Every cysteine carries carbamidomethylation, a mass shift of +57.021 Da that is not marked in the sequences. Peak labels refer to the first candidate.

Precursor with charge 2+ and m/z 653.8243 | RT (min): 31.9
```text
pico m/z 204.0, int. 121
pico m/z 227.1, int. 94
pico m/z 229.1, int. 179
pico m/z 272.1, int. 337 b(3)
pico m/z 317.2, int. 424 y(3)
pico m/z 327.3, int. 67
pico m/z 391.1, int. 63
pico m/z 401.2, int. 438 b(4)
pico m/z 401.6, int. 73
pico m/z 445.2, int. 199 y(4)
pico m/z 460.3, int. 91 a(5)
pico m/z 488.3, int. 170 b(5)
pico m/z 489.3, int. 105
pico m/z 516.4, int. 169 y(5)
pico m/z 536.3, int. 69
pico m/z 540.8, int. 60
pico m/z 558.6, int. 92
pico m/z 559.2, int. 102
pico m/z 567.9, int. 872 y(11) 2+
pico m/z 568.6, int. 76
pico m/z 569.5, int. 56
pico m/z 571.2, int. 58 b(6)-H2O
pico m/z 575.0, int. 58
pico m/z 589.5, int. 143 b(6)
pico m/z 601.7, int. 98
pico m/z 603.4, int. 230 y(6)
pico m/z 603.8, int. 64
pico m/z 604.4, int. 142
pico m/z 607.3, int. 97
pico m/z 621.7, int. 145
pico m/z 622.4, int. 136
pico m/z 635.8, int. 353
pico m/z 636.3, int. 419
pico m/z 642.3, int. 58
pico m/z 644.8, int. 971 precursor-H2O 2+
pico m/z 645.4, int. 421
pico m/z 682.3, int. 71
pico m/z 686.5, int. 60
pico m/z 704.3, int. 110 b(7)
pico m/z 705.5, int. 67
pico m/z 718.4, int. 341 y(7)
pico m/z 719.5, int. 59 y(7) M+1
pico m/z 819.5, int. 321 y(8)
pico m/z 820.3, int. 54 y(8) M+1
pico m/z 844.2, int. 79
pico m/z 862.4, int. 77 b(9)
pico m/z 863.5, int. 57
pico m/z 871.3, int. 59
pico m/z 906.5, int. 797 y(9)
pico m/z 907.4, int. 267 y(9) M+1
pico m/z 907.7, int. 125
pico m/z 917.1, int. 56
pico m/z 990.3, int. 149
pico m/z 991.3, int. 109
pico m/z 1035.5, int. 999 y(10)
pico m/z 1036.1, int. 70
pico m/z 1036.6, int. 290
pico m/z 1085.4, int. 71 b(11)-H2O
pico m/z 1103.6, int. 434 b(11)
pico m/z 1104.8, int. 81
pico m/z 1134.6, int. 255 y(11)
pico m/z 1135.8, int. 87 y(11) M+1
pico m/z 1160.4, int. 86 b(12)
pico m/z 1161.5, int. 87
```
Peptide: TAVESTDSAQLGK (prob. 99%)
Modified residues: none
Molecular formula: C53H91N15O23
Theoretical neutral mass: 1305.6412 Da
Precursor mass error: -5.5 ppm
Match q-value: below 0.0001
Protein match: Dynamin-type G domain-containing protein (AB1Y20_022046, A0AB34JHU4)
Protein positions: 718-730

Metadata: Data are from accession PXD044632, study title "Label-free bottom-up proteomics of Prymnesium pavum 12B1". Sampled organism(s): Prymnesium parvum. Experimental condition: strain: 12B1; material: lyophilized cell pellet; extract: tryptic peptides (urea/SDS lysate). Peptides were produced with trypsin as the protease. MS2 spectra: CID, acquired on Orbitrap Fusion. Fragment tolerance: 0.5 m/z.